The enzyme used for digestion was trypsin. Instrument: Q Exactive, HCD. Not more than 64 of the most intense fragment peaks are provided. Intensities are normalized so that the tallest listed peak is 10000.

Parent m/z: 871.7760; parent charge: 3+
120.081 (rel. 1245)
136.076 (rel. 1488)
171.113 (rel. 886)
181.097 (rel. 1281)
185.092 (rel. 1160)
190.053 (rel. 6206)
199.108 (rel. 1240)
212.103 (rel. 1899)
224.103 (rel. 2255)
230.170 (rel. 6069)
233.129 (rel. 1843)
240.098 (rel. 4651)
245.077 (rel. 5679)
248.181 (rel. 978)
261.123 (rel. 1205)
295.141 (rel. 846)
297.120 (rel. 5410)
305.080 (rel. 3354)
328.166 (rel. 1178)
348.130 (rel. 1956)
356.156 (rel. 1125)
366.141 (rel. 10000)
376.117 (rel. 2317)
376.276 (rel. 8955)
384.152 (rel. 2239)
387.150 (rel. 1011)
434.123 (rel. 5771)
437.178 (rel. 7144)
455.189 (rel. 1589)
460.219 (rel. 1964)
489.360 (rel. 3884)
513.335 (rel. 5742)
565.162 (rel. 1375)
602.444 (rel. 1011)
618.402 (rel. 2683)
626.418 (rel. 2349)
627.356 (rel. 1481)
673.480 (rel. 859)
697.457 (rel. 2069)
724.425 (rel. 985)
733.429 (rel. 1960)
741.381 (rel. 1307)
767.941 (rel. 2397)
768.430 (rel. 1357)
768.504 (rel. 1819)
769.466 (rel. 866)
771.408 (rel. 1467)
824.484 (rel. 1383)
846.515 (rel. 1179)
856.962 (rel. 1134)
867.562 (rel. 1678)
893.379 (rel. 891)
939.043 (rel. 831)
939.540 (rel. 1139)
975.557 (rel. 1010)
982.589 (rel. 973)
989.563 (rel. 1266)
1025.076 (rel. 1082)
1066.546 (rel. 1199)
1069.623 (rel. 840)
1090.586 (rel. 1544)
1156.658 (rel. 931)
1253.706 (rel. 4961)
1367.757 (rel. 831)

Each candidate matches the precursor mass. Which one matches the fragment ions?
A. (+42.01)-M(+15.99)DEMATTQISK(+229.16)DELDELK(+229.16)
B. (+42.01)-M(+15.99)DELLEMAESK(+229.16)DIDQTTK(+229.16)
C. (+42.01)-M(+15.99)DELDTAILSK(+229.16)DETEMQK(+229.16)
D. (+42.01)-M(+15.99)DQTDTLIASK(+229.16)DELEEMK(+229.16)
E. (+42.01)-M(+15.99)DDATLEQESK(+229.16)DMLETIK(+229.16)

A, that is, (+42.01)-M(+15.99)DEMATTQISK(+229.16)DELDELK(+229.16).

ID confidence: very strong
Ions assigned: 376.276 (y1); 190.053 (b1); 230.170 (cleaved tag); 434.123 (b3); 489.360 (y2); 305.080 (b2); 618.402 (y3); 767.941 (y9^2); 376.117 (internal DEM); 733.429 (y4); 1090.586 (y7); 824.484 (y10^2); 565.162 (b4); 989.563 (y13^2); 846.515 (y5); 939.540 (y12^2 M+1); 1025.076 (y14^2); 975.557 (y6); 724.425 (y8^2); 939.043 (y12^2)